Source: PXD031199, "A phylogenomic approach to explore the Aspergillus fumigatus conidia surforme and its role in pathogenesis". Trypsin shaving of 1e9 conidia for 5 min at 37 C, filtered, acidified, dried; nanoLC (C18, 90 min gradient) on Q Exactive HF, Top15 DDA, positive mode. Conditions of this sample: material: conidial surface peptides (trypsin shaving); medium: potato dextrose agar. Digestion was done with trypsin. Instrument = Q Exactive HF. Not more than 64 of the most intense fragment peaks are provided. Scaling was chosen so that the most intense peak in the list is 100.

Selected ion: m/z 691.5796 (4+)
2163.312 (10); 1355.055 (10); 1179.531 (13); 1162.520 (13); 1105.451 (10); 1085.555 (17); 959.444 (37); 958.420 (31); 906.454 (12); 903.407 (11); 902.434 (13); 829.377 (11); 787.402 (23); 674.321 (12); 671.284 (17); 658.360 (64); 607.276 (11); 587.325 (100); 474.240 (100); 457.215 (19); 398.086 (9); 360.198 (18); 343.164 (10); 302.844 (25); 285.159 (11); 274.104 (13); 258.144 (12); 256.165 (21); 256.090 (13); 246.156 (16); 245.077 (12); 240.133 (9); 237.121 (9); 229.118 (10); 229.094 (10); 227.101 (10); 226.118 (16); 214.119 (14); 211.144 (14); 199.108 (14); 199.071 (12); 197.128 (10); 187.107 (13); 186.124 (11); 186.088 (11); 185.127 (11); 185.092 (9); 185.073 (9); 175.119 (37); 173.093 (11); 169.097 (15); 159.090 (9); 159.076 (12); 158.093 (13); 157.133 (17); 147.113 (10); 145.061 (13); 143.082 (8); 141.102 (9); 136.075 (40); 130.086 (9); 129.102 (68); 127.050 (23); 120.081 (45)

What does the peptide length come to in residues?
27 residues long.

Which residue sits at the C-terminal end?
R, arginine.

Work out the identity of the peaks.
  175.119 y1 +R
  246.156 y2 +A
  360.198 y3 +N
  474.240 y4 +N
  587.325 y5 +I
  658.360 y6 +A
  787.402 y7 +E
  902.434 y8 +D
  959.444 y9 +G
  145.061 b2 +GS
  274.104 b3 +E
  829.377 b9
  958.420 b10 +E
  1162.520 b12 +FG
  158.093 y1-NH3
  457.215 y4-NH3
  127.050 b2-H2O
  256.090 b3-H2O
  143.082 internal AA
  157.133 internal AI-CO
  159.076 internal TG
  173.093 internal AT
  185.127 internal AI
  186.088 internal NA
  186.124 internal GK
  214.119 internal VN
  229.094 internal NN
  229.118 internal EV
  240.133 internal KE-H2O
  245.077 internal DE
  258.144 internal KE
  120.081 imm(F)

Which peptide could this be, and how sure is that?
- GSEAARAGEEFGKEVNATGDEAINNAR - firm, 99%

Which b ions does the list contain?
b2, b3, b9, b10 and b12.